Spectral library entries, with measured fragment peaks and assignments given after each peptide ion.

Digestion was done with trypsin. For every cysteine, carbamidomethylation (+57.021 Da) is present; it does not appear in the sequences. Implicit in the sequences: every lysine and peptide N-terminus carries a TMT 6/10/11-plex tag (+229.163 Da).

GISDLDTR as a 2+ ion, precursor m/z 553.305
100.048(391)
110.071(212)
112.049(219)
114.092(210)
114.100(216)
115.086(411)
116.091(223)
117.070(239)
133.096(281)
133.101(189)
136.081(216)
143.117(543)
144.074(864)
147.074(214)
149.100(186)
152.093(203)
156.074(250)
157.132(341)
158.091(4291) y1-NH3
159.079(218)
166.087(264)
170.090(301)
171.110(596)
173.148(403)
175.067(205)
175.117(6701) y1
176.043(190)
176.158(414)
180.110(201)
185.092(189)
186.059(283)
186.154(712)
187.147(201)
188.160(926)
189.087(998) int(DT-CO)
197.100(459)
199.070(295) int(DT-H2O)
199.109(240)
201.123(225) int(IS)
203.063(267)
215.111(393)
217.081(484) int(DT)
224.104(746)
229.117(1107) int(DL)
230.168(4163) cleaved tag
232.141(1301)
234.146(285)
241.129(457)
246.156(187)
248.181(495)
249.180(407)
258.155(417) y2-H2O
259.139(2001) y2-NH3
259.198(326) a1
276.098(190)
276.166(9999) y2
287.194(729) b1
288.129(340)
316.042(201)
343.623(221)
373.174(192)
390.229(194)
400.274(798) b2
445.263(186)
471.222(189)
486.266(276) y4-H2O
487.309(201) b3
504.273(1456) y4
530.349(287)
531.787(390)
535.794(237)
539.298(216)
544.299(660) precursor-H2O++
544.790(250) precursor-NH3++
544.807(799)
563.063(250)
601.327(189)
602.332(5132) b4
627.868(194)
646.358(436)
703.334(367)
706.335(485) y6
715.417(748) b5
717.392(684)
758.463(805)
819.412(214) y7
829.437(199)
829.454(276)
830.444(7749) b6
832.501(213)
876.435(477)
908.454(187)
930.457(359)
931.493(440) b7
932.441(199)
933.481(228)
947.478(348)
948.477(1133)
949.479(2260)
949.523(475)
Confidence in the match: 99%